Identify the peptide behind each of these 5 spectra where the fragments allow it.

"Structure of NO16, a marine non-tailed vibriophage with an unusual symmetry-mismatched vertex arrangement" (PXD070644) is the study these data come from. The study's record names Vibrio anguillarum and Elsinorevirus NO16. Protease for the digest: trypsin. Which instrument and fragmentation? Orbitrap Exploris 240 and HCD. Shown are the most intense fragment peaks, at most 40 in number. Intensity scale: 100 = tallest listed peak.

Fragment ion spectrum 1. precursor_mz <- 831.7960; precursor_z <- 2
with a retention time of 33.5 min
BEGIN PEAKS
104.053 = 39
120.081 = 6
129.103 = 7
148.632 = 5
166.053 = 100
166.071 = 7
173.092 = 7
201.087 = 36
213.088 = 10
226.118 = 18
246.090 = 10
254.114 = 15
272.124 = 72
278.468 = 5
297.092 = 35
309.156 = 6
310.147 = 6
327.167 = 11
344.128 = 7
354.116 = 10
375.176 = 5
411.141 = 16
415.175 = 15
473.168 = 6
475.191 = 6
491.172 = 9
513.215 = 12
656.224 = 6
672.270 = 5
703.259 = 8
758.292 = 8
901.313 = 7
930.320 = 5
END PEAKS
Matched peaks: 166.053 is y1 +M(+15.99); 297.092 is y2 +M; 354.116 is y3 +G; 411.141 is y4 +G; 656.224 is y7 +GGM; 901.313 is y10 +GGM; 201.087 is b2 +EA; 272.124 is b3 +A; 254.114 is b3-H2O; 173.092 is a2; 213.088 is PD internal; 246.090 is GGM internal; 344.128 is MPD internal; 104.053 is imm M
Proposed sequence: EAAMPDM(+15.99)GGMGGMGGMM(+15.99) (about even, 55%); EAAMPDMGGM(+15.99)GGMGGMM(+15.99) (less likely, 25%); EAAM(+15.99)PDMGGMGGMGGMM(+15.99) (less likely, 5%)
The site of the modification is ambiguous.
Protein: Chaperonin GroEL (groL, A0ABD4KMS5)

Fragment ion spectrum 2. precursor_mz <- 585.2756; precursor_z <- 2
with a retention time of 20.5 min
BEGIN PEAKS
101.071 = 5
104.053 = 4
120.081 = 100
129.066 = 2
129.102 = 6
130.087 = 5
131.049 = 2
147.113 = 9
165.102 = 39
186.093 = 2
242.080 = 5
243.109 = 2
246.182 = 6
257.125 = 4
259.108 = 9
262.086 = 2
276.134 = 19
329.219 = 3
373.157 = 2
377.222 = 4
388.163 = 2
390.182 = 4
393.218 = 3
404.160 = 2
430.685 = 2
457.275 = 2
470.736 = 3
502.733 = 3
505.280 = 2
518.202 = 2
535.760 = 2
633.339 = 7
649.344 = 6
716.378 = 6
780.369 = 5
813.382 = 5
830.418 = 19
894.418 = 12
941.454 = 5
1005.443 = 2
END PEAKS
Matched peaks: 147.113 is y1 +K; 246.182 is y2 +V; 377.222 is y3 +M; 505.280 is y4 +Q; 633.339 is y6 +GA; 780.369 is y7 +M(+15.99); 894.418 is y8 +N; 276.134 is b2 +FQ; 390.182 is b3 +N; 129.102 is y1-H2O; 130.087 is y1-NH3; 716.378 is y7-CH4SO; 830.418 is y8-CH4SO; 259.108 is b2-NH3; 129.066 is GA internal; 243.109 is QN internal; 257.125 is GAQ internal; 262.086 is NM(+15.99) internal; 388.163 is GAQM internal; 404.160 is M(+15.99)GAQ internal; 101.071 is imm Q; 104.053 is imm M; 120.081 is imm F
Proposed sequence: FQNM(+15.99)GAQMVK (almost certain, 99%)
Elemental formula: C49H80N14O15S2; Calculated mass: 1168.5369 Da; Precursor error: -0.2 ppm; Protein: Chaperonin GroEL (groL, A0ABD4KMS5)

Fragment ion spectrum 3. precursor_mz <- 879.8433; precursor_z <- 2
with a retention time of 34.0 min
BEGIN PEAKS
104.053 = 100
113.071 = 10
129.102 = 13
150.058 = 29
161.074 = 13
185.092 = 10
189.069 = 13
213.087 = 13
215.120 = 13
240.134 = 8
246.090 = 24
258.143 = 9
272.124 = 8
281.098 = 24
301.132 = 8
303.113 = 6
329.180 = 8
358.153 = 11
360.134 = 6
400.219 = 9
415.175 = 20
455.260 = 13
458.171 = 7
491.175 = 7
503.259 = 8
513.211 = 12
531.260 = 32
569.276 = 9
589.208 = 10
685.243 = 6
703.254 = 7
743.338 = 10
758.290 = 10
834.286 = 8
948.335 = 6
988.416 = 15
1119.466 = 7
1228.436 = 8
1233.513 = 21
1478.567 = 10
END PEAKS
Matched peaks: 150.058 is y1 +M; 281.098 is y2 +M; 1228.436 is y13; 258.143 is b2 +KE; 329.180 is b3 +A; 400.219 is b4 +A; 531.260 is b5 +M; 743.338 is b7 +PD; 988.416 is b10 +MGG; 1119.466 is b11 +M; 1233.513 is b13 +GG; 1478.567 is b16 +MGG; 240.134 is b2-H2O; 161.074 is MG-CO internal; 185.092 is PD-CO internal; 189.069 is MG internal; 213.087 is PD internal; 246.090 is MGG internal; 272.124 is EAA internal; 303.113 is GGMG internal; 458.171 is PDMGG internal; 589.208 is PDMGGM internal; 104.053 is imm M
Proposed sequence: KEAAMPDMGGMGGMGGMM (almost certain, 99%)
Elemental formula: C68H115N19O23S6; Calculated mass: 1757.6737 Da; Precursor error: -1.0 ppm; Protein: Chaperonin GroEL (groL, A0ABD4KMS5)

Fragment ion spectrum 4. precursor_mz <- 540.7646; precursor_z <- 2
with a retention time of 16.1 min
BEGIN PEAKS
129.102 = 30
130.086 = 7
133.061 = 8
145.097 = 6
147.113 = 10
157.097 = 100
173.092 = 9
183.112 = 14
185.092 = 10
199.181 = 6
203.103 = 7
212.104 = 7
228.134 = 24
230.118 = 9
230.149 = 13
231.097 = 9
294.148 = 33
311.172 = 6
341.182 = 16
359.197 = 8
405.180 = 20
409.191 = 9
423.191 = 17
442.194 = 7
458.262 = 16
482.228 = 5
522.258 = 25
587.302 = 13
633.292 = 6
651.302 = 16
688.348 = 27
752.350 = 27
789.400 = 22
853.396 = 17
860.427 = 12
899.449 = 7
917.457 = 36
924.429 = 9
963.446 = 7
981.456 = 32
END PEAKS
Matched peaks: 147.113 is y1 +K; 294.148 is y2 +M(+15.99); 423.191 is y3 +E; 522.258 is y4 +V; 651.302 is y5 +E; 752.350 is y6 +T; 853.396 is y7 +T; 924.429 is y8 +A; 981.456 is y9 +G; 157.097 is b2 +VG; 228.134 is b3 +A; 130.086 is y1-NH3; 230.149 is y2-CH4SO; 405.180 is y3-H2O; 458.262 is y4-CH4SO; 587.302 is y5-CH4SO; 633.292 is y5-H2O; 688.348 is y6-CH4SO; 789.400 is y7-CH4SO; 917.457 is y9-CH4SO; 963.446 is y9-H2O; 482.228 is y9-H2O^2+; 311.172 is b4-H2O; 129.102 is a2; 145.097 is AT-CO internal; 173.092 is AT internal; 185.092 is TT-H2O internal; 203.103 is TT internal; 231.097 is TE internal
Proposed sequence: VGATTEVEM(+15.99)K (almost certain, 99%)
Elemental formula: C44H77N11O18S; Calculated mass: 1079.5169 Da; Precursor error: -2.1 ppm; Protein: Chaperonin GroEL (groL, A0ABD4KMS5)

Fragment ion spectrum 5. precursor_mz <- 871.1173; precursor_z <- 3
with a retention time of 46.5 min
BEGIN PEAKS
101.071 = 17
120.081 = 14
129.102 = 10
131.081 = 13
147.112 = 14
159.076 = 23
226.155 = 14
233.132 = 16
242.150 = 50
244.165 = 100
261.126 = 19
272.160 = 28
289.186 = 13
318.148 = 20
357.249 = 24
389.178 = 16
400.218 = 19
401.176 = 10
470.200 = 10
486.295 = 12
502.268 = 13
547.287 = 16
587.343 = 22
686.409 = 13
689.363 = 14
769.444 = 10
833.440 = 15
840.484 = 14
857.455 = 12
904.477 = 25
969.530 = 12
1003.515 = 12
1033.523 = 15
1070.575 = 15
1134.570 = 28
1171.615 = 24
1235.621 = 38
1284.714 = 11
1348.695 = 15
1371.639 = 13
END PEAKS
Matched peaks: 147.112 is y1 +K; 244.165 is y2 +P; 357.249 is y3 +L; 486.295 is y4 +E; 587.343 is y5 +T; 686.409 is y6 +V; 833.440 is y7 +M(+15.99); 904.477 is y8 +A; 1033.523 is y9 +E; 1134.570 is y10 +T; 1235.621 is y11 +T; 1348.695 is y12 +I; 159.076 is b2 +SA; 272.160 is b3 +L; 400.218 is b4 +Q; 547.287 is b5 +F; 689.363 is b7 +AA; 1003.515 is b11; 129.102 is y1-H2O; 226.155 is y2-H2O; 769.444 is y7-CH4SO; 840.484 is y8-CH4SO; 969.530 is y9-CH4SO; 1070.575 is y10-CH4SO; 1171.615 is y11-CH4SO; 857.455 is b9-H2O; 131.081 is a2; 233.132 is LM(+15.99)-CO internal; 242.150 is LQ internal; 261.126 is LM(+15.99) internal; 318.148 is GLM(+15.99) internal; 101.071 is imm Q; 120.081 is imm F
Proposed sequence: SALQFAASVAGLM(+15.99)ITTEAM(+15.99)VTELPK (almost certain, 99%)
Elemental formula: C114H191N27O38S2; Calculated mass: 2610.3285 Da; Precursor error: +0.6 ppm; Protein: Chaperonin GroEL (groL, A0ABD4KMS5)